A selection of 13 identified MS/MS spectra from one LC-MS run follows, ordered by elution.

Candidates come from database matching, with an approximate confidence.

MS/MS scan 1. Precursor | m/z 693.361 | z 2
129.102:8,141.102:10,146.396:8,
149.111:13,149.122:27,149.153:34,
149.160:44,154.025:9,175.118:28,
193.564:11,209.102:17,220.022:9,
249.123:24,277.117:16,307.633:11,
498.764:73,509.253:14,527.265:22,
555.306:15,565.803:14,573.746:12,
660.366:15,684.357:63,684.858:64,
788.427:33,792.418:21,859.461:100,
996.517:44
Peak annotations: y1 (175.118); y5 (660.366); y6 (788.427); y7 (859.461); y8 (996.517); y8++ (498.764); y9++ (555.306); b2 (277.117); b4 (527.265); b4-H2O (509.253); a2 (249.123); precursor-H2O++ (684.357); HA internal (209.102); precursor-H2O++ isotope (684.858)
Proposed sequence: EFLHAQEEVKR
Estimated confidence: near certain
Modified residues: none
Monoisotopic mass: 1384.7099 Da
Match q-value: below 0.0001
Residues the ladder does not order: E1-F2, E7-K10

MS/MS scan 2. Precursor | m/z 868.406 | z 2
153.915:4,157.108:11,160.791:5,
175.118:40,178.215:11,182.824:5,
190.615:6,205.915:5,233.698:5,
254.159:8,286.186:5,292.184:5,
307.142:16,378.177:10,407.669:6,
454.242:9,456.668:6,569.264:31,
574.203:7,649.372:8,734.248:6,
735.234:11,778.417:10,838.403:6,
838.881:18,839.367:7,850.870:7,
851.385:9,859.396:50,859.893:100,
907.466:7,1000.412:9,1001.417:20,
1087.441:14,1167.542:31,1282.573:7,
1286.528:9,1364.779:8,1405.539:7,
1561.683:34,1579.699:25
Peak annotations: y1 (175.118); y5 (649.372); y6 (778.417); y7 (907.466); y9 (1167.542); y10 (1282.573); y13 (1579.699); b2 (254.159); b4 (454.242); b5 (569.264); b9 (1087.441); b11 (1286.528); b13 (1561.683); y1-H2O (157.108); y2-NH3 (286.186); precursor-H2O++ (859.396); precursor-NH3++ (859.893)
Proposed sequence: RPAEDMEEEQAFKR
Estimated confidence: near certain
Modified residues: none
Monoisotopic mass: 1734.7995 Da
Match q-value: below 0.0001
Residues the ladder does not order: A3-E4, M6-E7, Q10-A11, F12-K13

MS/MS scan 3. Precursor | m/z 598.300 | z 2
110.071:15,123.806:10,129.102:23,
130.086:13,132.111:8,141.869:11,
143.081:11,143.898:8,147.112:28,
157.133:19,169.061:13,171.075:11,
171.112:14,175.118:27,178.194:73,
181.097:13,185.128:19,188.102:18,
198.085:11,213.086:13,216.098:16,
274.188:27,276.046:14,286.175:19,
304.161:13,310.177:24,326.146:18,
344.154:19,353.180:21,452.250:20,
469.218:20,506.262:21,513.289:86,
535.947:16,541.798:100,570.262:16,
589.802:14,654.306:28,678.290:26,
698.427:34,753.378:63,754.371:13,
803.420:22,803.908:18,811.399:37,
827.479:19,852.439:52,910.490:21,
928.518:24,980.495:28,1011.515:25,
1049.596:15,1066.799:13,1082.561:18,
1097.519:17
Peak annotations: y1 (147.112); y2 (310.177); y4 (452.250); y6 (654.306); y7 (753.378); y8 (852.439); y9 (980.495); b2 (216.098); b3 (344.154); y1-H2O (129.102); y1-NH3 (130.086); b2-H2O (198.085); b3-H2O (326.146); a2 (188.102); VVS internal (286.175)
Proposed sequence: NTQVVSDAAYK
Estimated confidence: near certain
Modified residues: none
Monoisotopic mass: 1194.5881 Da
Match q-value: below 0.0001
Residues the ladder does not order: N1-T2, S6-D7

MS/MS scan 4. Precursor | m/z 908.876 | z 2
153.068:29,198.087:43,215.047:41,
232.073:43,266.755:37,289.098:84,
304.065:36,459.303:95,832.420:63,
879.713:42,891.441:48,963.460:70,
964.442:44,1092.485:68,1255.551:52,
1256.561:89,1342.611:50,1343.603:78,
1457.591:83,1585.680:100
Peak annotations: y4 (459.303); y7 (832.420); y8 (963.460); y9 (1092.485); y10 (1255.551); y11 (1342.611); y14 (1585.680); b2 (232.073); b3 (289.098); y11 isotope (1343.603)
Proposed sequence: AC(cam)GADSYEMEEDGVRK
Estimated confidence: near certain
Modified residues: carbamidomethylation on C2
Monoisotopic mass: 1815.7404 Da
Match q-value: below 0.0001
Residues the ladder does not order: A1-C2, A4-D5, E10-D12, G13-K16

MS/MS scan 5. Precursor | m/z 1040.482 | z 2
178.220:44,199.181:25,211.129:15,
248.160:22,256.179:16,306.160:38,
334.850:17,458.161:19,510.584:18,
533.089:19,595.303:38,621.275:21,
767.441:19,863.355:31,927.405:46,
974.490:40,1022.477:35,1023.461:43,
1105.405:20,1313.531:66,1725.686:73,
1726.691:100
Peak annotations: y2 (248.160); y5 (621.275); y11 (1313.531); y15 (1725.686); y15++ (863.355); y16++ (927.405); b7 (767.441); a2 (199.181); y15 isotope (1726.691)
Proposed sequence: LLKPGEEPSEYTDEEDTK
Estimated confidence: very likely
Modified residues: none
Monoisotopic mass: 2078.9532 Da
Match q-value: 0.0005
Residues the ladder does not order: P4-E7, P8-D13, E14-D16, T17-K18

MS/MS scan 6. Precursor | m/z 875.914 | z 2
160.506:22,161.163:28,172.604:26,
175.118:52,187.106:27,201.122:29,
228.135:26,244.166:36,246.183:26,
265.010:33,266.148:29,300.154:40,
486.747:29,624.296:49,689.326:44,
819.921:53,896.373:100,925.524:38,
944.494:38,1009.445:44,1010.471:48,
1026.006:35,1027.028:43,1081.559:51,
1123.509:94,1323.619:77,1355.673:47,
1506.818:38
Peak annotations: y1 (175.118); y7 (896.373); y8 (1009.445); y9 (1123.509); y11 (1323.619); b3 (300.154); a2 (201.122)
Proposed sequence: LDAQSLNLSQEDFDR
Estimated confidence: very likely
Modified residues: none
Monoisotopic mass: 1749.8170 Da
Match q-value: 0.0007
Residues the ladder does not order: L1-A3, S5-L6, S9-D14

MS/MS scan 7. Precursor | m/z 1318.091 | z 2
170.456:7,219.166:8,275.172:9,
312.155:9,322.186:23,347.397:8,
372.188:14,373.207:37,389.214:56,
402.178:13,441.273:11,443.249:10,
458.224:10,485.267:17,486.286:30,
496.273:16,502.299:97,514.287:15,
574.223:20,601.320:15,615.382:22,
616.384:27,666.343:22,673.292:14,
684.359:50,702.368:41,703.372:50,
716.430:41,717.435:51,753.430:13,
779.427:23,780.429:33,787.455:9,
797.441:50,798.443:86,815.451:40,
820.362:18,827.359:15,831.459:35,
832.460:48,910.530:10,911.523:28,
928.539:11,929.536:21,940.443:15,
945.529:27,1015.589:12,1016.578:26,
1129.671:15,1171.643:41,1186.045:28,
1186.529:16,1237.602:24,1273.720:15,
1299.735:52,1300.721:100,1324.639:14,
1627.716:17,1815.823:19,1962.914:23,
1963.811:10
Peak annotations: y2 (322.186); y7 (827.359); y8 (940.443); y11 (1237.602); y12 (1324.639); y15 (1627.716); y17 (1815.823); y18 (1962.914); y22++ (1186.045); b3 (402.178); b5 (574.223); b6 (673.292); b7 (820.362)
Proposed sequence: TYHGDVFSTSSESPSIISSESDFR
Estimated confidence: very likely
Modified residues: none
Monoisotopic mass: 2634.1722 Da
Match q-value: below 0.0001
Residues the ladder does not order: T1-Y2, G4-D5, S8-T9, S10-E12, P14-I16, S18-D22, F23-R24

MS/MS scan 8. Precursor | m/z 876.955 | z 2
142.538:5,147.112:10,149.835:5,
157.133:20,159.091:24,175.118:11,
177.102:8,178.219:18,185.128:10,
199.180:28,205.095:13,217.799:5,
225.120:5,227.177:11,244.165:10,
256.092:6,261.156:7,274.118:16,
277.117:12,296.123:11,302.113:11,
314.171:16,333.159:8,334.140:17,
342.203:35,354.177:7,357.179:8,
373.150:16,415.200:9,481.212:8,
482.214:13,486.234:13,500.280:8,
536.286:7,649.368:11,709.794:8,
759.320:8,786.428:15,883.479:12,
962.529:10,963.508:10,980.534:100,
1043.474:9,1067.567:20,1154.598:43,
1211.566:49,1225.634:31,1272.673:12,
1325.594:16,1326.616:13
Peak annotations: y1 (147.112); y2 (261.156); y4 (536.286); y5 (649.368); y6 (786.428); y7 (883.479); y8 (980.534); y9 (1067.567); y10 (1154.598); y11 (1225.634); b2 (227.177); b3 (342.203); y8-NH3 (963.508); a2 (199.180); DW-CO internal (274.118); DW internal (302.113); DWA internal (373.150); LDW internal (415.200); LDWA internal (486.234); Imm-W (159.091)
Proposed sequence: LLDWASSPPHLQFNK
Estimated confidence: near certain
Modified residues: none
Monoisotopic mass: 1751.8995 Da
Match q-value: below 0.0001
Residues the ladder does not order: Q12-F13

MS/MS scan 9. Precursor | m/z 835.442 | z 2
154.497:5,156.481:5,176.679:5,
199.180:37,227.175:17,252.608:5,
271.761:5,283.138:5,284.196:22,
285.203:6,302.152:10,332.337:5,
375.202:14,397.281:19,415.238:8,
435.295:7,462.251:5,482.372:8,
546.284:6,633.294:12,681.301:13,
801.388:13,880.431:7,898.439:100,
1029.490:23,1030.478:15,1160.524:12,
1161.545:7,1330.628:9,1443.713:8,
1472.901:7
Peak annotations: y5 (633.294); y7 (801.388); y8 (898.439); y9 (1029.490); y10 (1160.524); y12 (1330.628); y13 (1443.713); b2 (227.175); b4 (397.281); y8-H2O (880.431); a2 (199.180); ILG internal (284.196); GLM internal (302.152); LGLM internal (415.238); PPAHYD internal (681.301)
Proposed sequence: LILGLMMPPAHYDAK
Estimated confidence: near certain
Modified residues: none
Monoisotopic mass: 1668.8732 Da
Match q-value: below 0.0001
Residues the ladder does not order: P9-A10, H11-K15

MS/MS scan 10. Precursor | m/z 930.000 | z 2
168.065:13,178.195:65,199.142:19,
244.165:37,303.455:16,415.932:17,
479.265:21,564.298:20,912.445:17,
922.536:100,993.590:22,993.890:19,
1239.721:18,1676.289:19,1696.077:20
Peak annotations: y2 (244.165); y9 (922.536); y10 (993.590); y12 (1239.721); b2 (199.142); PPGNI internal (479.265)
Proposed sequence: VVEEYFVAPPGNISLPK
Estimated confidence: very likely
Modified residues: none
Monoisotopic mass: 1857.9877 Da
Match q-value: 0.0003
Residues the ladder does not order: E3-Y5, F6-V7, P9-L15, P16-K17

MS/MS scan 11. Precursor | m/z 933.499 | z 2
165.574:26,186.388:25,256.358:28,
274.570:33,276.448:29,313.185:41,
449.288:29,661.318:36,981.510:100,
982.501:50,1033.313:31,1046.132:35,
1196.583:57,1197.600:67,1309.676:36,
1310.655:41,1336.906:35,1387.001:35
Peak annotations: y8 (981.510); y10 (1196.583); y11 (1309.676); b3 (313.185)
Proposed sequence: ALQMLLSQPVTYQAFR
Estimated confidence: very likely
Modified residues: none
Monoisotopic mass: 1864.9869 Da
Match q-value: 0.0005
Residues the ladder does not order: A1-Q3, M4-L5, S7-Q8, P9-R16

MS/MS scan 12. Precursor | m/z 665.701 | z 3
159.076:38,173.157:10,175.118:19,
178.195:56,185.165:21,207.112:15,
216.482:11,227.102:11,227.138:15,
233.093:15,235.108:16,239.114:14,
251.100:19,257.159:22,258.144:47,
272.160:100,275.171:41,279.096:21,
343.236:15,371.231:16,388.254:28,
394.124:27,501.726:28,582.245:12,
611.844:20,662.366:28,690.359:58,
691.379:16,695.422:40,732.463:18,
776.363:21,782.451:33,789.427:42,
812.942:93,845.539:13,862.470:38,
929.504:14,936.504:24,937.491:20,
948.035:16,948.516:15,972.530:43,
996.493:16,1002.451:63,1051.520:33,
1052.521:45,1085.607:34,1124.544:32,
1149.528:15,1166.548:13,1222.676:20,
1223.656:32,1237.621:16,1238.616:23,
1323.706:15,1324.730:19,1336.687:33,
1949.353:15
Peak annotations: y2 (275.171); y3 (388.254); y8 (972.530); y9 (1085.607); y10 (1222.676); y10++ (611.844); y11 (1323.706); y11++ (662.366); y14++ (812.942); y15++ (862.470); b2 (159.076); b3 (272.160); b4 (371.231); y2-H2O (257.159); y2-NH3 (258.144)
Proposed sequence: TGLVGMLTHLDDLQLIQK
Estimated confidence: near certain
Modified residues: none
Monoisotopic mass: 1994.0870 Da
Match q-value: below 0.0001
Residues the ladder does not order: T1-G2, G5-L7, D11-L15, Q17-K18

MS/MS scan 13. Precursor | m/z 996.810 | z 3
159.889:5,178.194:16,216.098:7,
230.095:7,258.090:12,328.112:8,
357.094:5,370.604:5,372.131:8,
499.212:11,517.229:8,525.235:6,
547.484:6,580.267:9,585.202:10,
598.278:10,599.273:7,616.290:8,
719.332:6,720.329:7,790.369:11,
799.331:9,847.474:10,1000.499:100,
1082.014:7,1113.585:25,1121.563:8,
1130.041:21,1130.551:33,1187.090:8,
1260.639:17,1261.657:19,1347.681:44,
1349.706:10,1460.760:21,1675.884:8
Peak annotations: y5 (719.332); y6 (790.369); y8 (1000.499); y9 (1113.585); y10 (1260.639); y11 (1347.681); y12 (1460.760); y19++ (1130.041); y20++ (1187.090); b5 (517.229); b6 (616.290); b5-H2O (499.212); b6-H2O (598.278); b6-NH3 (599.273); NT internal (216.098); PC(cam)-CO internal (230.095); PC(cam) internal (258.090); PDD internal (328.112); NPC(cam) internal (372.131); y19++ isotope (1130.551)
Proposed sequence: ATENTVNPC(cam)PDDTLISFLPLAHMFER
Estimated confidence: very likely
Modified residues: carbamidomethylation on C9
Monoisotopic mass: 2987.4157 Da
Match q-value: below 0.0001
Residues the ladder does not order: A1-T5, P8-L14, P19-L20, H22-R26

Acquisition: Material from Homo sapiens was analysed. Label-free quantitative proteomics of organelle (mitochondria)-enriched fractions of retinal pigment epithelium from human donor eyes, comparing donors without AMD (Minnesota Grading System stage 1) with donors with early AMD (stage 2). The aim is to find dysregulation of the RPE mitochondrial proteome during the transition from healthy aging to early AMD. Experimental condition: material: retinal pigment epithelium, organelle-enriched fraction; clinical group: no AMD (Minnesota Grading System stage 1). The peptides result from digestion with trypsin. Data were collected on Orbitrap Fusion Lumos.